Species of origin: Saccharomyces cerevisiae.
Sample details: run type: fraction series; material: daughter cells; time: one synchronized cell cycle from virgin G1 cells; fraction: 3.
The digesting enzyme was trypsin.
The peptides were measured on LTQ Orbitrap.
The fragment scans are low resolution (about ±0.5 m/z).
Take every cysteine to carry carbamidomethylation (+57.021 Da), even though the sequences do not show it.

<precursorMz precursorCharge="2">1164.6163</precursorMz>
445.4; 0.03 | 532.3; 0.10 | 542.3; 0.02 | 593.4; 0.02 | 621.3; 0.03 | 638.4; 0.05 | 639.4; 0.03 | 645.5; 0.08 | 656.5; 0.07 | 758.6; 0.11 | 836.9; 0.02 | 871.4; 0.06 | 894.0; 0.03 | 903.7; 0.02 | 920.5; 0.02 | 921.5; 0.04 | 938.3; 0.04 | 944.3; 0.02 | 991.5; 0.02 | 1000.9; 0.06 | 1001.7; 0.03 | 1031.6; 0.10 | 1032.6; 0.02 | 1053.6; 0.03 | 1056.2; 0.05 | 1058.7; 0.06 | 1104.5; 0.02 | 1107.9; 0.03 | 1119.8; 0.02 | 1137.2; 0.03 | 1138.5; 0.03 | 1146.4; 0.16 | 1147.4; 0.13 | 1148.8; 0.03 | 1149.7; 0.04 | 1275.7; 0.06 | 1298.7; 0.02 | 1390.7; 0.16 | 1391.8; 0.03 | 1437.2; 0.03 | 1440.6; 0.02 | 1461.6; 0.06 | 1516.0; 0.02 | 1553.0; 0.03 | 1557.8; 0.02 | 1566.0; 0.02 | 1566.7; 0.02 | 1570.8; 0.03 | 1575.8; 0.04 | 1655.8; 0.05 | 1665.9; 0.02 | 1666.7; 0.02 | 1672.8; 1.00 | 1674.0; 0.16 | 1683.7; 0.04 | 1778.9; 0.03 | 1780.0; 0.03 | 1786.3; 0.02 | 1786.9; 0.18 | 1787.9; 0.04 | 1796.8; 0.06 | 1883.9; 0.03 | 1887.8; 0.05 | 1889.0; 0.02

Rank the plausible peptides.
IVDLTNPNADIMCILLSNLAK - almost certain

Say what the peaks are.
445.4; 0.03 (y4) | 532.3; 0.10 (y5) | 542.3; 0.02 (b5) | 593.4; 0.02 (n/a) | 621.3; 0.03 (n/a) | 638.4; 0.05 (n/a) | 639.4; 0.03 (n/a) | 645.5; 0.08 (y6) | 656.5; 0.07 (b6) | 758.6; 0.11 (y7) | 836.9; 0.02 (y15 2+) | 871.4; 0.06 (y8) | 894.0; 0.03 (y16 2+) | 903.7; 0.02 (n/a) | 920.5; 0.02 (b9-H2O) | 921.5; 0.04 (b9-NH3) | 938.3; 0.04 (b9) | 944.3; 0.02 (n/a) | 991.5; 0.02 (n/a) | 1000.9; 0.06 (n/a) | 1001.7; 0.03 (n/a) | 1031.6; 0.10 (y9) | 1032.6; 0.02 (y9 13C) | 1053.6; 0.03 (b10) | 1056.2; 0.05 (n/a) | 1058.7; 0.06 (y19 2+) | 1104.5; 0.02 (n/a) | 1107.9; 0.03 (n/a) | 1119.8; 0.02 (n/a) | 1137.2; 0.03 (n/a) | 1138.5; 0.03 (n/a) | 1146.4; 0.16 (n/a) | 1147.4; 0.13 (n/a) | 1148.8; 0.03 (n/a) | 1149.7; 0.04 (n/a) | 1275.7; 0.06 (y11) | 1298.7; 0.02 (n/a) | 1390.7; 0.16 (y12) | 1391.8; 0.03 (y12 13C) | 1437.2; 0.03 (n/a) | 1440.6; 0.02 (b13-NH3) | 1461.6; 0.06 (n/a) | 1516.0; 0.02 (n/a) | 1553.0; 0.03 (n/a) | 1557.8; 0.02 (y14-H2O) | 1566.0; 0.02 (n/a) | 1566.7; 0.02 (n/a) | 1570.8; 0.03 (b14) | 1575.8; 0.04 (y14) | 1655.8; 0.05 (n/a) | 1665.9; 0.02 (b15-H2O) | 1666.7; 0.02 (n/a) | 1672.8; 1.00 (y15) | 1674.0; 0.16 (y15 13C) | 1683.7; 0.04 (b15) | 1778.9; 0.03 (b16-H2O) | 1780.0; 0.03 (n/a) | 1786.3; 0.02 (n/a) | 1786.9; 0.18 (y16) | 1787.9; 0.04 (y16 13C) | 1796.8; 0.06 (b16) | 1883.9; 0.03 (b17) | 1887.8; 0.05 (y17) | 1889.0; 0.02 (y17 13C)

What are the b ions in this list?
b5, b6, b9, b10, b14, b15, b16 and b17.

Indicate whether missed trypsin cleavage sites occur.
Zero missed sites.